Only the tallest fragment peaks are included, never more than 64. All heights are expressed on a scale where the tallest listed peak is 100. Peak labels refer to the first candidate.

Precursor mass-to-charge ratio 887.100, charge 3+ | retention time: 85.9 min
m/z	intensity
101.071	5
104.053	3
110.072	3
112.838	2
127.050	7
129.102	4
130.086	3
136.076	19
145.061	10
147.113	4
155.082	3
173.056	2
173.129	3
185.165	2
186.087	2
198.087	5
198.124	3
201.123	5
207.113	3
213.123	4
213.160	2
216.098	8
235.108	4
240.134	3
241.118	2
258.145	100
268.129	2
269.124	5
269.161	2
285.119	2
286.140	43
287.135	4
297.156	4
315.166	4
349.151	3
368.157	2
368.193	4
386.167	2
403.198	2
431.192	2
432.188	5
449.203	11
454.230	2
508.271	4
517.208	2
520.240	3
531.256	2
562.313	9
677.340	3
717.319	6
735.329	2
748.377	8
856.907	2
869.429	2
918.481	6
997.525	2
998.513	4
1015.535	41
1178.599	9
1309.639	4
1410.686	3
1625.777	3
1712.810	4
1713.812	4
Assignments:
147.113 y1
562.313 y4
677.340 y5
748.377 y6
918.481 y8
1015.535 y9
508.271 y9(2+)
1178.599 y10
1309.639 y11
1410.686 y12
1625.777 y15
1712.810 y16
856.907 y16(2+)
173.056 b1
286.140 b2
449.203 b3
520.240 b4
735.329 b6
129.102 y1-H2O
130.086 y1-NH3
997.525 y9-H2O
998.513 y9-NH3
268.129 b2-H2O
431.192 b3-H2O
717.319 b6-H2O
145.061 a1
258.145 a2
155.082 int(PG)
173.129 int(TV-CO)
185.165 int(VL-CO)
186.087 int(AN)
198.087 int(NT-H2O)
201.123 int(TV)
207.113 int(YA-CO)
213.160 int(VL)
216.098 int(NT)
235.108 int(YA)
269.124 int(ANT-H2O)
287.135 int(ANT)
297.156 int(NTV-H2O)
315.166 int(NTV)
349.151 int(YAN)
454.230 int(PGIAD)
101.071 immonium Q
104.053 immonium M
136.076 immonium Y
1713.812 y16 M+1
Possible sequences:
1) (cam)-DLYANTVLSGGTTMYPGIADRMQK, 0.40
2) (cam)-DLYANTVLSGGTTMYPGLADRMQK, 0.40
3) D(cam)LYANTVLSGGTTMYPGIADRMQK, 0.05

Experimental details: Sample species: Mus musculus. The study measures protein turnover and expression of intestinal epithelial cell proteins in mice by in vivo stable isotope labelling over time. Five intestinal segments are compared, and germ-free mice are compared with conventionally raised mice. Epithelial cells were lysed in boiling SDS buffer, digested with LysC by FASP and fractionated by SAX into pH fractions. Mucus samples were prepared by FASP with guanidinium chloride. Analysis was by nanoLC-MS/MS on a Q Exactive. Conditions of this sample: fraction: SAX fraction pH 3. Fragment ions were generated by HCD.